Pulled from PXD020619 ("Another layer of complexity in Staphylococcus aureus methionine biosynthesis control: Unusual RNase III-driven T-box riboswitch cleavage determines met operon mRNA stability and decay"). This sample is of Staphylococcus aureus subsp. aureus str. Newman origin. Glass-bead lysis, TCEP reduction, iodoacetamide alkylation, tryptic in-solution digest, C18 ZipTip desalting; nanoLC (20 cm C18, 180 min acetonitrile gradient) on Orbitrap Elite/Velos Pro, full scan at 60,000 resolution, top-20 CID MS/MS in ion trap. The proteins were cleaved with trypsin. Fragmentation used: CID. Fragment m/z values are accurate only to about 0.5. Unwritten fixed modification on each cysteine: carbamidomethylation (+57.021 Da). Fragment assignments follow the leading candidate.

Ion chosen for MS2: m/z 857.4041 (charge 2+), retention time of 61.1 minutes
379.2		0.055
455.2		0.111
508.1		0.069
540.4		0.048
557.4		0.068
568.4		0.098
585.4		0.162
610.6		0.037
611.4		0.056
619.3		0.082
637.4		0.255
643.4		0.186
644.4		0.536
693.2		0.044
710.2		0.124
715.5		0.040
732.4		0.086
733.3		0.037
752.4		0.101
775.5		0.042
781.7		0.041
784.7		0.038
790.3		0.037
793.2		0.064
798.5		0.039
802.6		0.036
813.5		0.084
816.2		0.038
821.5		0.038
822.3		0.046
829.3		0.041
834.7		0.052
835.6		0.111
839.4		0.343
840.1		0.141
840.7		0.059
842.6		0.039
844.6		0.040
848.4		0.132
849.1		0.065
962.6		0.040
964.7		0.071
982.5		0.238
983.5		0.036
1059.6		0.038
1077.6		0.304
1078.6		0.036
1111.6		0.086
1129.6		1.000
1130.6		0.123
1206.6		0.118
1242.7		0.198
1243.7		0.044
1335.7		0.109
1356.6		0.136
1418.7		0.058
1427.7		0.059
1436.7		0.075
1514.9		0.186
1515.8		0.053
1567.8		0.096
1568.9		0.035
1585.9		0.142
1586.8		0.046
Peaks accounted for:
379.2: y3 +TMK
637.4: y5 +EE
752.4: y6 +D
982.5: y8 +ET
1129.6: y9 +F
1242.7: y10 +I
1356.6: y11 +N
1427.7: y12 +A
1514.9: y13 +S
1585.9: y14 +A
585.4: b6
732.4: b7 +F
962.6: b9 +ET
1077.6: b10 +D
1206.6: b11 +E
1335.7: b12 +E
1436.7: b13 +T
1567.8: b14 +M
619.3: y5-H2O
1111.6: y9-H2O
455.2: b5-NH3
568.4: b6-NH3
715.5: b7-NH3
844.6: b8-NH3
1059.6: b10-H2O
1418.7: b13-H2O
557.4: a6
848.4: precursor-H2O 2+
733.3: b7 13C
983.5: y8 13C
1078.6: b10 13C
1130.6: y9 13C
1243.7: y10 13C
1515.8: y13 13C
1568.9: b14 13C
1586.8: y14 13C
Ranked matches:
- KASANIFETDEETMK (confidence 99%)
Modifications: none; Precursor mass error: +0.5 ppm; Matched intensity: 64%; Bond coverage: 13 of 14; Protein: Hit-family protein involved in cell-cycle regulation (NWMN_1729, A0A0H3K8Y9)